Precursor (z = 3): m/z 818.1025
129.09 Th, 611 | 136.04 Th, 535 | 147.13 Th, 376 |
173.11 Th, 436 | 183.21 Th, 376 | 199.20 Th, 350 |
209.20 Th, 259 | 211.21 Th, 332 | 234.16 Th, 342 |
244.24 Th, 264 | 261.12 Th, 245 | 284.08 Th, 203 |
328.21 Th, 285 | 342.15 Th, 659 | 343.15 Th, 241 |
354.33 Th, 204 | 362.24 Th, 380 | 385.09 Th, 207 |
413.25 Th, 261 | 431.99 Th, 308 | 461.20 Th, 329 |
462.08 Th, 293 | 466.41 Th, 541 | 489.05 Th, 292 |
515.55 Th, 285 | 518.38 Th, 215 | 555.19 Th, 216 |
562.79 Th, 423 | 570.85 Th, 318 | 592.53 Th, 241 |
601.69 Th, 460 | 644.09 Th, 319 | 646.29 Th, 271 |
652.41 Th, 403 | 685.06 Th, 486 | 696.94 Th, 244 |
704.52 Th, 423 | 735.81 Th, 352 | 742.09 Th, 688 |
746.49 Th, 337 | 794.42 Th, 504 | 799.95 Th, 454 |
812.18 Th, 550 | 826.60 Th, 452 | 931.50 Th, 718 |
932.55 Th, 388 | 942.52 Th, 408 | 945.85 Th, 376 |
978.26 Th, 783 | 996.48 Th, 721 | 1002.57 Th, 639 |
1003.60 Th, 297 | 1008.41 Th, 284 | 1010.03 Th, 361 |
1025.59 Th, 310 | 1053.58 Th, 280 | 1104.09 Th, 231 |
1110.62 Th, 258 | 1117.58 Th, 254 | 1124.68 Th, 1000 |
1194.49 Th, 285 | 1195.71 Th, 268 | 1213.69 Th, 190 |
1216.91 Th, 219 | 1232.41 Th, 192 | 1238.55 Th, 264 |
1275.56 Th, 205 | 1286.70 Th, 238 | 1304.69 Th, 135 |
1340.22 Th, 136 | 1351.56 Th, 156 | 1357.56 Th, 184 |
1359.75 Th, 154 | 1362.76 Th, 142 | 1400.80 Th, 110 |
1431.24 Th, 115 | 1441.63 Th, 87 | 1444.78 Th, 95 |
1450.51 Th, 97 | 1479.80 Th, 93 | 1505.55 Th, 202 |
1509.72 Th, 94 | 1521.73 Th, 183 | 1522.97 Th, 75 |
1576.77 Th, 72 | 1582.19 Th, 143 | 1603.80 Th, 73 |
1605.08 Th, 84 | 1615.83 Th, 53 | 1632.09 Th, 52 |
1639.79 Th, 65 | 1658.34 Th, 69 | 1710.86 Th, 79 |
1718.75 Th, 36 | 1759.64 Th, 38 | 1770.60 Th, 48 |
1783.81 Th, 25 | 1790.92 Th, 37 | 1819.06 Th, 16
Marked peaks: 978.26 y19^2+, 996.48 b19^2+, 931.50 y9, 742.09 y22^3+, 342.15 b3, 1002.57 y10, 129.09 y1-H2O, 812.18 p-H2O^3+, 466.41 y9^2+, 794.42 y8, 704.52 y21^3+, 652.41 y19^3+, 932.55 y9 iso1, 362.24 y4, 147.13 y1, 234.16 y2, 461.20 y5, 644.09 y13^2+, 1003.60 y10 iso1, 1053.58 b10, 1286.70 y13, 1104.09 y22-NH3^2+ or y22-H2O^2+, 354.33 y7^2+, 1521.73 b15, 1351.56 b13, 1603.80 y16, 1718.75 y17
Best candidate: IDLGVHVDGFIANVAHSFVVGASK - confident
Modified residues: none; Molecular formula: C112H174N30O32; Calculated mass: 2451.2910 Da; Error: -2.2 ppm; Backbone bonds with an ion: 16 of 23; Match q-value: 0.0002; Neutral mass: 2451.286 Da; Order taken from the database: I1-D2, G4-V5, H6-V7, G9-F10, A12-N13, F18-V19, G21-A22

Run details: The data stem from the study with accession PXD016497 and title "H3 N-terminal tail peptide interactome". Sample: Xenopus laevis. Conditions of this sample: material: egg extract; extract: biotinylated H3.3 N-terminal tail peptide pull-down, streptavidin beads. Enzyme used for proteolysis: trypsin. Data were collected with HCD fragmentation on Orbitrap Fusion. Fragment m/z values are accurate only to about 0.5.